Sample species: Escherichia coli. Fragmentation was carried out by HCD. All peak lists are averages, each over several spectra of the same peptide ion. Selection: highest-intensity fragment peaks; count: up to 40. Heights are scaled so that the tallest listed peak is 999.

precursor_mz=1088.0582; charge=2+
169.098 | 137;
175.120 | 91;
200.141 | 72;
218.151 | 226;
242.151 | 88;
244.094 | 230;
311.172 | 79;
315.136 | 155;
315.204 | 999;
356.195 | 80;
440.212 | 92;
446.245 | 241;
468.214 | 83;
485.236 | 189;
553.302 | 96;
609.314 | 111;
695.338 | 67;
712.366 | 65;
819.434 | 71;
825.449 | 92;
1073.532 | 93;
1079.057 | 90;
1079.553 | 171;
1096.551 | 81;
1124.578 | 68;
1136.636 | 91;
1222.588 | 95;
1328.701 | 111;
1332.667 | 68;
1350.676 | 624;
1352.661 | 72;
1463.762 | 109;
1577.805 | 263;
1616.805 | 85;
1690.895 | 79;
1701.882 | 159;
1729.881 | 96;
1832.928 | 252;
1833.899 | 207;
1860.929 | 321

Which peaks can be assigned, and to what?
315.204 is y3; 1350.676 is y13; 1860.929 is b18; 1577.805 is y15; 1832.928 is a18; 446.245 is y4; 244.094 is int NE; 218.151 is y2; 485.236 is b5; 1079.553 is precursor-NH3^2; 1701.882 is a17; 169.098 is int PA; 1463.762 is y14; 1729.881 is b17; 1073.532 is b10; 825.449 is b8; 1079.057 is precursor-H2O^2; 242.151 is b3; 1616.805 is b16; 468.214 is b5-NH3; 356.195 is b4; 1690.895 is y16; 200.141 is y2-H2O; 1332.667 is y13-H2O; 695.338 is b7-NH3; 712.366 is b7

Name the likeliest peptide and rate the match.
AGLNEINLPELQAGSSIMPAK + a sodium ion in place of a proton (+21.982 Da) (site open)
Match probability: 99%

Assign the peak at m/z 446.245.
The ion y4 accounts for m/z 446.245: the last 4 residues (MPAK), charge 1+.

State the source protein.
Aspartate ammonia-lyase (aspA, P0AC38), residues 307 to 327.